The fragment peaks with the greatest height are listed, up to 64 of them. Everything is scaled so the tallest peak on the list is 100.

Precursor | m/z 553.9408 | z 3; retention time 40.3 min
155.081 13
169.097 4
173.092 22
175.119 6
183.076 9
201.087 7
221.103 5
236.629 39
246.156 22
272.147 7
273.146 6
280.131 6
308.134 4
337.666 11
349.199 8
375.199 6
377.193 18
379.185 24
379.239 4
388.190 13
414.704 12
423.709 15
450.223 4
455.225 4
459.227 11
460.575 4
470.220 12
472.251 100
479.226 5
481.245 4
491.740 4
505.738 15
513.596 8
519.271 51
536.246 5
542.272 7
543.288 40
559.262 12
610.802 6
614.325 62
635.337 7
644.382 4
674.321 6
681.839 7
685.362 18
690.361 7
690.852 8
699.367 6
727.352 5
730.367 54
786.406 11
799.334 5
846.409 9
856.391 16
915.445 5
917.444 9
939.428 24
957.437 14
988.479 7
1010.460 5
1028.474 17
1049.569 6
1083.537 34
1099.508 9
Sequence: EAPAAHPAETAAAPEAR, high, 99%
Theoretical neutral mass: 1658.8012 Da; Precursor mass error: -0.4 ppm; Cleavages seen: 14 of 16; Source protein: Translation initiation factor IF-2 (infB, A0ABV2G4P3); Precursor neutral mass: 1658.801 Da; Order not shown by the fragments: E1-A2
Peak identities: y4 at 472.25; y6 at 614.33; y15++ at 730.37; y5 at 543.29; y4++ at 236.63; y11 at 1083.54; a2 at 173.09; y2 at 246.16; int. PAAH at 377.19; y7 at 685.36; b11-H2O at 1028.47; b9-H2O at 856.39; b10-H2O at 957.44; b12++ at 559.26; y8 at 786.41; b7++ at 337.67; b12-H2O at 1099.51; b2-H2O at 183.08; y5++ at 272.15; y14++ at 681.84; y11++ at 542.27; b2 at 201.09; y1 at 175.12; y3 at 375.20; y12++ at 610.80; b7 at 674.32; b3-H2O at 280.13; b8-H2O at 727.35; y9 at 915.45; b10-H2O++ at 479.23; y4-NH3 at 455.23; int. AP at 169.10

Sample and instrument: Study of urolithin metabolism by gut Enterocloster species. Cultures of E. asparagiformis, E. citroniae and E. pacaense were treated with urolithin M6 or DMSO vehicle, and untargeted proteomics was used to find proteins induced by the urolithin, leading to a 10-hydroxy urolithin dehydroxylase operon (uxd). Sample conditions: material: cell lysate; treatment: vehicle (DMSO); time: 4 h. Enzymatic digestion was performed using trypsin. The measurements were made on Orbitrap Fusion.